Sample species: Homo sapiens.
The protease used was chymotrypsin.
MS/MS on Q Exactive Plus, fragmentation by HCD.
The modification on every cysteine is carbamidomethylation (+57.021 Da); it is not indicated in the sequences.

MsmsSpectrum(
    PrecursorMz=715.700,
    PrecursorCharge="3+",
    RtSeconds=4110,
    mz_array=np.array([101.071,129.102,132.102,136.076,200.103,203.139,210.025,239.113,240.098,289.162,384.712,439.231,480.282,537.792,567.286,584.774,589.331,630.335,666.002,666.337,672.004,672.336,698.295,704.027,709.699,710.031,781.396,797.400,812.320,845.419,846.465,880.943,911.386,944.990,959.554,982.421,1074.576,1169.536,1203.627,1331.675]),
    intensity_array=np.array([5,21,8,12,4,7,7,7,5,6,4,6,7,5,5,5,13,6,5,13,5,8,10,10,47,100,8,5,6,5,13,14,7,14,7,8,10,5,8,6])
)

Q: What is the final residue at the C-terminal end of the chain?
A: Leucine or isoleucine [L/I].

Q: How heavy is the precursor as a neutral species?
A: It comes to 2144.078 Da, via (m/z − 1.00728) × 3.

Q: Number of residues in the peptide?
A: It contains 18 residues.

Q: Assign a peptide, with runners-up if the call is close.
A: QQKAQMVQEDLEKTRAEL
Assignment confidence: very high, 99%

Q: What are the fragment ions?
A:
- 101.071: a1
- 132.102: y1
- 200.103: internal AQ
- 239.113: b2-H2O
- 240.098: b2-NH3
- 439.231: b4-NH3
- 480.282: y8^2+
- 537.792: y9^2+
- 567.286: b5-NH3
- 584.774: b10-H2O^2+
- 589.331: y5
- 666.337: y11^2+
- 709.699: parent-H2O^3+
- 710.031: parent-NH3^3+
- 781.396: y13^2+
- 797.400: b7-NH3
- 845.419: y14^2+
- 846.465: y7
- 880.943: y15^2+
- 944.990: y16^2+
- 959.554: y8
- 1074.576: y9
- 1203.627: y10
- 1331.675: y11

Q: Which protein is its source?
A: Moesin (MSN, P26038), residues 446 to 463.

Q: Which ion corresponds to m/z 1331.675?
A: The ion observed at m/z 1331.675 is y11. It represents the last 11 residues (QEDLEKTRAEL), charge 1+.

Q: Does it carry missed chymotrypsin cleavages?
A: The chain stayed uncut after L11, which makes 1.